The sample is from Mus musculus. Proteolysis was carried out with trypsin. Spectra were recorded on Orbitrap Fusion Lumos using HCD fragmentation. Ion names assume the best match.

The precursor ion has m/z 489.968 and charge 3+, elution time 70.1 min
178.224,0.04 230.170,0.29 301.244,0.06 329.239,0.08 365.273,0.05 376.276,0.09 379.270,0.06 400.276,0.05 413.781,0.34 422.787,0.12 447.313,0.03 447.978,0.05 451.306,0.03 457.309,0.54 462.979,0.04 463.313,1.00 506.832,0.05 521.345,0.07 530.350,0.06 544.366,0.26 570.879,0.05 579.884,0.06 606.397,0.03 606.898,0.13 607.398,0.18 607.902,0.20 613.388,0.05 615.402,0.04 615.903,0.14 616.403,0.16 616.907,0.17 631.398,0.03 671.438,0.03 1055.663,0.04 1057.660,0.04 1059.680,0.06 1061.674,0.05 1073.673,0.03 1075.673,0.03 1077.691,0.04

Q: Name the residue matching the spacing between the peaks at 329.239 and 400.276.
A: The peaks are 71.037 apart, matching alanine (A) with residue mass 71.037.

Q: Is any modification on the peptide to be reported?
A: Yes, the peptide bears a TMT 6/10/11-plex tag on the N-terminus, a TMT 6/10/11-plex tag on K3, phosphorylation on S4 and a TMT 6/10/11-plex tag on K7.

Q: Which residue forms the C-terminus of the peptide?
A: Lysine, K.

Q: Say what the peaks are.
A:
* 230.170 = intact tag
* 301.244 = a1
* 329.239 = b1
* 376.276 = y1
* 379.270 = b3(2+)
* 400.276 = b2
* 413.781 = b4-H3PO4(2+)
* 447.313 = y2
* 457.309 = prec-H3PO4(3+)
* 521.345 = y6-H3PO4(2+)
* 544.366 = y3
* 613.388 = y4-H3PO4

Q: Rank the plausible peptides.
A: [+229.1629]-VAK[+229.1629]S[+79.9663]PAK[+229.1629]
Posterior probability: 99%

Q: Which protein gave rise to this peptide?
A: Histone H1.1 (H1-1, P43275), residues 177 to 183.

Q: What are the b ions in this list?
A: b1, b2 and b3.

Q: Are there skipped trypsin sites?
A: 1, after K3.

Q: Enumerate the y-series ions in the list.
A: y1, y2 and y3.